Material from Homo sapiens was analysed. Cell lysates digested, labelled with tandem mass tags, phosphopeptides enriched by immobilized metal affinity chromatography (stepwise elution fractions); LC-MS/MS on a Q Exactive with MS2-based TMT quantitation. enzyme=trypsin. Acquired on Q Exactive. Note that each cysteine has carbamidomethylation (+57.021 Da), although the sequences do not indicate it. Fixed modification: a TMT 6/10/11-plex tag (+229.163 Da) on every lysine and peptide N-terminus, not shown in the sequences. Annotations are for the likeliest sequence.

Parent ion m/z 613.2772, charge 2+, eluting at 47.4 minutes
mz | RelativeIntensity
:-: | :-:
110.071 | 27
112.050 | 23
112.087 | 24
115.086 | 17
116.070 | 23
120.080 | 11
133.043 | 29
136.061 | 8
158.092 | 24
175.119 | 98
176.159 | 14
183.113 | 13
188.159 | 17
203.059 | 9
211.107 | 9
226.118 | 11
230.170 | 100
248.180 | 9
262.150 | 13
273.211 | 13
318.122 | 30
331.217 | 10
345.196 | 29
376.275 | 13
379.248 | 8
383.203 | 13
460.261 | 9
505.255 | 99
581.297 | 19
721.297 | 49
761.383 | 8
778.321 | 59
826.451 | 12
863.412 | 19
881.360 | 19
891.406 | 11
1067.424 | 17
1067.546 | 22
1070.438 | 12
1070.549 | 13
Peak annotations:
  175.119 y1
  505.255 y4
  881.360 y7
  345.196 b1
  721.297 b4
  778.321 b5
  891.406 b6
  158.092 y1-NH3
  318.122 y2-NH3
  863.412 a6
  112.087 Imm-R-NH3
  133.043 Imm-C(cam)
  230.170 cleaved tag
Peptide candidates:
1. DCTDGICR, secure, 99%
Mods: only the fixed ones
Precursor neutral mass: 1224.540 Da